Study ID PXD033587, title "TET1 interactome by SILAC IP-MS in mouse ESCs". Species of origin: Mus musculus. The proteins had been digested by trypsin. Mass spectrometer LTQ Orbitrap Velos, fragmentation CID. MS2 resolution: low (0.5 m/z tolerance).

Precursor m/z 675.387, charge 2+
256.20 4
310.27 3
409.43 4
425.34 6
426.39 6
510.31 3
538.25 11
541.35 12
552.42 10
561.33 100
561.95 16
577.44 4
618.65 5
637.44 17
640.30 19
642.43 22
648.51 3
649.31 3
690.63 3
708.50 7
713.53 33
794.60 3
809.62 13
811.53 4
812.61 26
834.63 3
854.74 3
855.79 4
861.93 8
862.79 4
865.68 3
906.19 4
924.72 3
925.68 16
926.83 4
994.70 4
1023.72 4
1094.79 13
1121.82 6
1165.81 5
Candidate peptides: {"DIPVLVATDVAAR(+10)": "99%"}
Formula: C53[13C]6H102N12[15N]4O19; Intensity explained: 79%; Cleavages seen: 10 of 12; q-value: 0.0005; Protein match: ATP-dependent RNA helicase DDX42 (Ddx42, Q810A7); Order not fixed by the main ion series: D1-I2, P3-V4
What each peak is:
256.20 4 y2
310.27 3 y3-NH3
409.43 4 y4-NH3
425.34 6 b4
426.39 6 y4
510.31 3 ?
538.25 11 b5
541.35 12 y5
552.42 10 y11-H2O^2+
561.33 100 y11^2+
561.95 16 ?
577.44 4 ?
618.65 5 ?
637.44 17 b6
640.30 19 ?
642.43 22 y6
648.51 3 ?
649.31 3 ?
690.63 3 b7-H2O
708.50 7 b7
713.53 33 y7
794.60 3 y8-H2O
809.62 13 b8
811.53 4 ?
812.61 26 y8
834.63 3 ?
854.74 3 ?
855.79 4 ?
861.93 8 ?
862.79 4 ?
865.68 3 ?
906.19 4 ?
924.72 3 b9
925.68 16 y9
926.83 4 y9 13C
994.70 4 ?
1023.72 4 b10
1094.79 13 b11
1121.82 6 y11
1165.81 5 b12